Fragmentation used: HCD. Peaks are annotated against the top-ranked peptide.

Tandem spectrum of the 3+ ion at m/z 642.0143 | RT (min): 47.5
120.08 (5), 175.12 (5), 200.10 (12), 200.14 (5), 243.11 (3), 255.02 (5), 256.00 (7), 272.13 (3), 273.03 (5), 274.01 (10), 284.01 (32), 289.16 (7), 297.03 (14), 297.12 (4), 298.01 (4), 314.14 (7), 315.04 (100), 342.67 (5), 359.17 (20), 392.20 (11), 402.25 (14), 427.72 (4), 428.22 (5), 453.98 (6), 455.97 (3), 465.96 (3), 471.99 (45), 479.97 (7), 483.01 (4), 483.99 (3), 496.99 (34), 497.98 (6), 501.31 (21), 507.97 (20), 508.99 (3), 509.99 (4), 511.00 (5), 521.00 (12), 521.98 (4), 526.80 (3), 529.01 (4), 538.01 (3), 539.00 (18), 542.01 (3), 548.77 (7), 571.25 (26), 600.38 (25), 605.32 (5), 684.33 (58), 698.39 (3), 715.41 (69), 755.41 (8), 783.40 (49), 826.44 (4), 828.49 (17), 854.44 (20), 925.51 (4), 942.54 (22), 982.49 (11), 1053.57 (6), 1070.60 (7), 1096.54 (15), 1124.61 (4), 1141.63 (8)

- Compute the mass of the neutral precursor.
  1923.021 Da, found by subtracting 1.00728 from the m/z and multiplying the difference by 3.

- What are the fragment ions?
  y1 +R 175.12, y2 +N 289.16, y3 +L 402.25, y4 +V 501.31, y5 +V 600.38, y6 +D 715.41, y7 +I 828.49, y8 +N 942.54, y9 +Q 1070.60, y10 +A 1141.63, b3 +RSD 359.17, b5 +PD 571.25, b6 +L 684.33, b6++ 342.67, b7 +V 783.40, b7++ 392.20, b8 +A 854.44, b8++ 427.72, b9 +Q 982.49, b10 +N 1096.54, b10++ 548.77, b11++ +I 605.32, y2-NH3 272.13, y6-NH3 698.39, y8-NH3 925.51, y9-NH3 1053.57, y9-H2O++ 526.80, y10-NH3 1124.61, a7 755.41, a8 826.44, internal-AQ 200.10, internal-QN 243.11, internal-AQN 314.14, b8++ isotope 428.22

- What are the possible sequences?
  RSDPDLVAQNIDVVLNR
Probability: 0.99

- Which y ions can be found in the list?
  y1, y2, y3, y4, y5, y6, y7, y8, y9 and y10.

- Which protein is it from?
  Nuclear RNA export factor 1 (NXF1, Q9UBU9), residues 233 to 249.

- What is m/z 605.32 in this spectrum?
  For m/z 605.32, the assignment is b11++: the first 11 residues (RSDPDLVAQNI), charge 2+.